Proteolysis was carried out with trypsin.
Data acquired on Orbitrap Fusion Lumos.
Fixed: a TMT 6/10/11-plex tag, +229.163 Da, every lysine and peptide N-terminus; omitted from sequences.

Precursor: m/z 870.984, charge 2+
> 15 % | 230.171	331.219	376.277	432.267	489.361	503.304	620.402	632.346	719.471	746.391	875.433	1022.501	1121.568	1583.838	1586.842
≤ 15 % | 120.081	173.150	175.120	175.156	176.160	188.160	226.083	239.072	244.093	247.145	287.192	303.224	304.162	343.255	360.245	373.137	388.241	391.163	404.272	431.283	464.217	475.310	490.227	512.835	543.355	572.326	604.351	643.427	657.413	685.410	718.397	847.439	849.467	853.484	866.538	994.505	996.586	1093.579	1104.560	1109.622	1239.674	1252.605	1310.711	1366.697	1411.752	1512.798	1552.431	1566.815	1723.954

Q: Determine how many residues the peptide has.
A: Peptide length = 11 residues.

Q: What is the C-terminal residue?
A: K = lysine.

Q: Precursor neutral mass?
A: 1739.953 Da = 2 × (m/z − 1.00728).

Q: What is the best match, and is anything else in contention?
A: TTAENEFVMLK
Match confidence: firm
Also possible: none

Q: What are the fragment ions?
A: 120.081 Imm-F; 226.083 internal EN-18; 230.171 intact tag; 244.093 internal EN; 247.145 internal FV; 303.224 a1; 331.219 b1; 373.137 internal ENE; 376.277 y1; 391.163 internal NEF; 404.272 a2; 432.267 b2; 475.310 a3; 489.361 y2; 490.227 internal NEFV; 503.304 b3; 604.351 a4; 620.402 y3; 632.346 b4; 718.397 a5; 719.471 y4; 746.391 b5; 847.439 a6; 866.538 y5; 875.433 b6; 994.505 a7; 1022.501 b7; 1093.579 a8; 1109.622 y7; 1121.568 b8; 1252.605 b9

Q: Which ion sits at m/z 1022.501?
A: m/z 1022.501 = b7; the first 7 residues (TTAENEF), charge 1+.

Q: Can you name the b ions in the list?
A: b1, b2, b3, b4, b5, b6, b7, b8 and b9.

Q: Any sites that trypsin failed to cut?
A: The peptide contains none.

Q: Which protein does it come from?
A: Keratin, type II cytoskeletal 5 (KRT5, P13647, Homo sapiens), residues 266 to 276 (other genes whose proteins hold it: 1).